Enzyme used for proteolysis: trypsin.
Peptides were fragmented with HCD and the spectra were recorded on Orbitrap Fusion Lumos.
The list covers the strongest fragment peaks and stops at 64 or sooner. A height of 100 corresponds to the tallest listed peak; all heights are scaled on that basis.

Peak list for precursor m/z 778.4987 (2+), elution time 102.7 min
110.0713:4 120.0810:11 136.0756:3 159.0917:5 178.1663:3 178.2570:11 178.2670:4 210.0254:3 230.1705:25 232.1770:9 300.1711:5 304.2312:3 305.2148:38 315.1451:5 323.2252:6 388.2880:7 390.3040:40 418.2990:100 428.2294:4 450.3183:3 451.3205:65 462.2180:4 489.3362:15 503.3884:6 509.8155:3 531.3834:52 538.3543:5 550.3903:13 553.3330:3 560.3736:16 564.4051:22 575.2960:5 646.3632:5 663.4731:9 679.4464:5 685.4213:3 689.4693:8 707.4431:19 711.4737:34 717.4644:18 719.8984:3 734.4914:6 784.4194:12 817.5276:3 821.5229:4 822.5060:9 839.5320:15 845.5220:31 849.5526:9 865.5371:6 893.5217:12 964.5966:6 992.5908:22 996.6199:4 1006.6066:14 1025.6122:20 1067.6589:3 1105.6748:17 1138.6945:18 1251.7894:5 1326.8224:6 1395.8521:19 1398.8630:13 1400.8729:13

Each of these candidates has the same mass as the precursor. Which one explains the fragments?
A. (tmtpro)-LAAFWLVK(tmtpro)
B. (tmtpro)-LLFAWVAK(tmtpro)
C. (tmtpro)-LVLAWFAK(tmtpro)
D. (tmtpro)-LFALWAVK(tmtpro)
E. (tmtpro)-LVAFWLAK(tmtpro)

Choose A, (tmtpro)-LAAFWLVK(tmtpro). Matching b and y ions: 14 for A, 6 for B, 4 for C, 6 for D and 5 for E.

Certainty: 98%
Peak annotations: 120.0810 Imm-F, 159.0917 Imm-W, 300.1711 internal WL, 305.2148 cleaved tag, 390.3040 a(1), 418.2990 b(1), 451.3205 y(1), 489.3362 b(2), 550.3903 y(2), 560.3736 b(3), 663.4731 y(3), 679.4464 a(4), 707.4431 b(4), 849.5526 y(4), 893.5217 b(5), 996.6199 y(5), 1006.6066 b(6), 1067.6589 y(6), 1105.6748 b(7), 1138.6945 y(7)
Probably mixed in: (tmtpro)-ILWQFLK(tmtpro)/2 at m/z 778.50, with 531.3834 b(2), 564.4051 y(2), 711.4737 y(3), 717.4644 b(3), 839.5320 y(4), 845.5220 b(4), 992.5908 b(5), 1025.6122 y(5)